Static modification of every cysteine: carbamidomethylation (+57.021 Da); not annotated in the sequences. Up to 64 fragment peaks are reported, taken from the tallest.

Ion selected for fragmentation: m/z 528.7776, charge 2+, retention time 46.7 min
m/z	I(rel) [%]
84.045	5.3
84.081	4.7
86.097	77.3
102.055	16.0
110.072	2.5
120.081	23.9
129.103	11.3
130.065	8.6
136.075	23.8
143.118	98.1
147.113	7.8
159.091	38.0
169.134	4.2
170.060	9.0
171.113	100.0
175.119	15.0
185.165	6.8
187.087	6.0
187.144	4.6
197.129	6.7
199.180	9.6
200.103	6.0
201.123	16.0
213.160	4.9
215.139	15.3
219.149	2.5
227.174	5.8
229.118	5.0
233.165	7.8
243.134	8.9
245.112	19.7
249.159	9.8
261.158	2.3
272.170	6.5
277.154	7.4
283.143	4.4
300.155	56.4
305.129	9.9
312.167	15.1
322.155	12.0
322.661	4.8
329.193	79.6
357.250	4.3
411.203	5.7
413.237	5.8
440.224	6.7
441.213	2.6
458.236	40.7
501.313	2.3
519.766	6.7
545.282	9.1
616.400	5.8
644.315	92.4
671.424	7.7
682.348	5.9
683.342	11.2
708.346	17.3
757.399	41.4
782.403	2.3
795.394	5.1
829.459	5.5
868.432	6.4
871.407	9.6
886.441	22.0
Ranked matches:
1. GLELWEPGR: 99%
Modified residues: none | Mass error: +0.6 ppm | Explained intensity: 69% | Bond coverage: 6 of 8 | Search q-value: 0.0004
Ions assigned: 175.119 [y1] | 329.193 [y3] | 458.236 [y4] | 644.315 [y5] | 322.661 [y5++] | 757.399 [y6] | 886.441 [y7] | 171.113 [b2] | 300.155 [b3] | 413.237 [b4] | 312.167 [y3-NH3] | 440.224 [y4-H2O] | 441.213 [y4-NH3] | 868.432 [y7-H2O] | 143.118 [a2] | 519.766 [p-H2O++] | 215.139 [LE-CO internal] | 243.134 [LE internal] | 84.045 [immonium E-H2O] | 86.097 [immonium L/I] | 102.055 [immonium E] | 159.091 [immonium W]

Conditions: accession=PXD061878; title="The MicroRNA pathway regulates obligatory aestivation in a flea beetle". The sample was obtained from Psylliodes chrysocephalus. Digestion protease: trypsin. The measurements used Q Exactive as the mass spectrometer and HCD for fragmentation.